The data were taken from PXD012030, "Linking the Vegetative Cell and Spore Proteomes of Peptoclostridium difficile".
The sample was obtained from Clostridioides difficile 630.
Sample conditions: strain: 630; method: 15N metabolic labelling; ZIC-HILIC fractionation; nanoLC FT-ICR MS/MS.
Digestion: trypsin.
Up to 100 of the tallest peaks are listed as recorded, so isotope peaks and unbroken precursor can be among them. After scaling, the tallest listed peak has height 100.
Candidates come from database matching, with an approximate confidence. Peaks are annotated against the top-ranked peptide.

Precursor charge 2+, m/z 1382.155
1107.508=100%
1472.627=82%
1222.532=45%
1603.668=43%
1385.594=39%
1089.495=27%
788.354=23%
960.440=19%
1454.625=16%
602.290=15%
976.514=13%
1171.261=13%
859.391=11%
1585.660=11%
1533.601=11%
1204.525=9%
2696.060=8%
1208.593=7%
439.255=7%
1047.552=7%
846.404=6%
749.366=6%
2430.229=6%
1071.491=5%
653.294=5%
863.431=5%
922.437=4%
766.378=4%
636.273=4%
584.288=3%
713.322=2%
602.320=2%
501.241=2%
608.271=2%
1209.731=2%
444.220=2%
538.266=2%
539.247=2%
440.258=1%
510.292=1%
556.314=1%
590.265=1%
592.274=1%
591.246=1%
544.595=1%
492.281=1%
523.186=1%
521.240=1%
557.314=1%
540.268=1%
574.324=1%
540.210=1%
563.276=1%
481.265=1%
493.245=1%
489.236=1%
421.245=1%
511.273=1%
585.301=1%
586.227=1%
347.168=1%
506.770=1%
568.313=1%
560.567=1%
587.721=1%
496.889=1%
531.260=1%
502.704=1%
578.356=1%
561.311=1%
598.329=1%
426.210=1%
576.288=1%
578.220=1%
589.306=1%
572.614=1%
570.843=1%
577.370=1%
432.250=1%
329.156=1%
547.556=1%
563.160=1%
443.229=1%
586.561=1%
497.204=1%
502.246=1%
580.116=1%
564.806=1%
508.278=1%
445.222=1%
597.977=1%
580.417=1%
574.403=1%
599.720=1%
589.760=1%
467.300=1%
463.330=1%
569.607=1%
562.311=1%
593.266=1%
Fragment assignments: 1107.51 (y11), 1472.63 (y14), 1222.53 (y12), 1603.67 (y15), 1385.59 (y13), 1089.50 (y11-H2O), 788.35 (y8), 960.44 (y10), 1454.63 (y14-H2O), 602.29 (y6), 859.39 (y9), 1585.66 (y15-H2O), 1204.53 (y12-H2O), 439.26 (internal-PIID), 1047.55 (b9), 713.32 (y7-H2O), 602.32 (internal-PIIDY), 501.24 (y5), 444.22 (y4), 538.27 (internal-YFNL), 539.25 (internal-IDYF), 440.26 (internal-PIID isotope), 540.21 (internal-DYFN), 347.17 (y3), 426.21 (y4-H2O), 329.16 (y3-H2O), 502.25 (y5 isotope), 445.22 (y4 isotope)
Top candidate: IAPIIDYFNLMSYDFTAGETGPN(+0.98)GR, fairly confident
Mods: deamidation on N23 | Theoretical neutral mass: 2762.2898 Da | Bond coverage: 13 of 24 | Source protein: Peroxiredoxin (cotE, Q18BV5) | Protein positions: 540-564 | Protein's organism: Clostridioides difficile | Measured neutral mass: 2762.295 Da